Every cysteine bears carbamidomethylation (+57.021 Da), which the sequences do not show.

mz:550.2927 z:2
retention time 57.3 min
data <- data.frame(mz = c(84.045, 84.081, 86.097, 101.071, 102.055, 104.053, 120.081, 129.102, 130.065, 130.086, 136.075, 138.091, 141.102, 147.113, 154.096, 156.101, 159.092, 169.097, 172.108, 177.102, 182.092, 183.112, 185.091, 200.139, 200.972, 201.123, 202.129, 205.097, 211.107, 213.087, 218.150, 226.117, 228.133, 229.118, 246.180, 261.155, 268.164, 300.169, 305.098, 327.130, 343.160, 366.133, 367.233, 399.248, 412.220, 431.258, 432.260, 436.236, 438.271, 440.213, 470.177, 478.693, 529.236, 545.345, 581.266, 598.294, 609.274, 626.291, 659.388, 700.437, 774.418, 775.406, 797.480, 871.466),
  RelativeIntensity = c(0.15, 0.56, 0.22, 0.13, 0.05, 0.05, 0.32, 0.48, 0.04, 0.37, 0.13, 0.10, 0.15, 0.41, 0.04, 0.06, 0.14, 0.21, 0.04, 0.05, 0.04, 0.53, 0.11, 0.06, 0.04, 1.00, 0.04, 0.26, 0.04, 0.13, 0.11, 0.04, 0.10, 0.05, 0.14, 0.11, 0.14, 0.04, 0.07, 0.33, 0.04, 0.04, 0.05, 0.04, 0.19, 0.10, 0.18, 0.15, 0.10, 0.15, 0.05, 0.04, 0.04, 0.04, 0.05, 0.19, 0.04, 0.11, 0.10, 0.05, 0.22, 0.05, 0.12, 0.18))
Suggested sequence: EVPDNLWVK (very high)
Formula: C51H78N12O15 | Monoisotopic mass: 1098.5710 Da | Error: -0.1 ppm | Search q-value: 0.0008 | Protein match: Acetyl-coenzyme A carboxylase carboxyl transferase subunit beta (accD, N0B6F9) | Residues whose order the peaks leave open: E1-V2
Marked peaks:
y(1) +K: 147.11
y(2) +V: 246.18
y(3) +W: 432.26
y(4) +L: 545.35
y(5) +N: 659.39
y(6) +D: 774.42
y(7) +P: 871.47
y(7)++: 436.24
b(2) +EV: 229.12
y(1)-H2O: 129.10
y(1)-NH3: 130.09
b(2)-H2O: 211.11
a(1): 102.06
a(2): 201.12
internal PDN: 327.13
internal DNL: 343.16
internal PDNL: 440.21
internal DNLW: 529.24
internal PDNLW: 626.29
imm E-H2O: 84.05
imm K-NH3: 84.08
imm L/I: 86.10
imm W: 159.09
a(2) 13C: 202.13

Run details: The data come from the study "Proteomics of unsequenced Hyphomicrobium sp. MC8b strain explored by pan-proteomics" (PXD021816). The sample derives from Hyphomicrobium sp. MC8b. The sample: strain: MC8b; material: cells; medium: mineral minimal medium; time: exponential phase; genome: PRJEB40967. The proteins underwent trypsin digestion. The mass spectrometer used for acquisition was Q Exactive HF.